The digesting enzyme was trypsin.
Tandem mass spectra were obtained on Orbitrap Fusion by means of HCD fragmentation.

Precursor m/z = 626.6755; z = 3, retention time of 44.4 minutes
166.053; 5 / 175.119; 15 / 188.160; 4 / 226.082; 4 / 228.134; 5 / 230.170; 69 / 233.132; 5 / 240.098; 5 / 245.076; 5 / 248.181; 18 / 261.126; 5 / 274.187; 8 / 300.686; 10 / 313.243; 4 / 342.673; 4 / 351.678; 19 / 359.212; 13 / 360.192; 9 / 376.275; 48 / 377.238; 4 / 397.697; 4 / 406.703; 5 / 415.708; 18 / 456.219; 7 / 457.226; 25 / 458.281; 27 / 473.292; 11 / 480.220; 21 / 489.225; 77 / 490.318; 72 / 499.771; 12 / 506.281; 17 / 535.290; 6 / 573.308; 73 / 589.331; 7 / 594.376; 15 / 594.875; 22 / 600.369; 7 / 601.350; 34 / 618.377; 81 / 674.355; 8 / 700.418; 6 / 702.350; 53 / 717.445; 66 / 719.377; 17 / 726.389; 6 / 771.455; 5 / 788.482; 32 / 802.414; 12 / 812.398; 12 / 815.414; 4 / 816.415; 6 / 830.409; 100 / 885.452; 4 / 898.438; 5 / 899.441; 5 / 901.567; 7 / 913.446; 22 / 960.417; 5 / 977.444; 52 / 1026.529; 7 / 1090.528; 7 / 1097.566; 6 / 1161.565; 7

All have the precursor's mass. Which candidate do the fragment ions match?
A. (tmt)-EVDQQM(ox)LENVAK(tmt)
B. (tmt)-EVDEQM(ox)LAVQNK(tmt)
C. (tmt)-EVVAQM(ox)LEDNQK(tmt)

Choice B ((tmt)-EVDEQM(ox)LAVQNK(tmt)). Matched b and y ion counts: 5 for A, 14 for B and 4 for C.

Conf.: 99%
Interpreted peaks: 830.41 (b5+) | 618.38 (y3+) | 573.31 (b3+) | 490.32 (y2+) | 230.17 (intact tag) | 717.45 (y4+) | 702.35 (b4+) | 977.44 (b6+) | 376.28 (y1+) | 601.35 (y3-NH3+) | 788.48 (y5+) | 458.28 (b2+) | 913.45 (b6-CH4SO+) | 359.21 (b1+) | 802.41 (a5+) | 812.40 (b5-H2O+) | 473.29 (y2-NH3+) | 674.36 (a4+) | 600.37 (y3-H2O+) | 901.57 (y6+) | 1161.57 (b8+) | 1026.53 (b7-CH4SO+) | 1090.53 (b7+) | 700.42 (y4-NH3+) | 1097.57 (b8-CH4SO+) | 960.42 (b6-NH3+) | 233.13 (int(M(ox)L-CO)) | 771.46 (y5-NH3+) | 245.08 (int(DE)) | 228.13 (int(VQ)) | 261.13 (int(M(ox)L))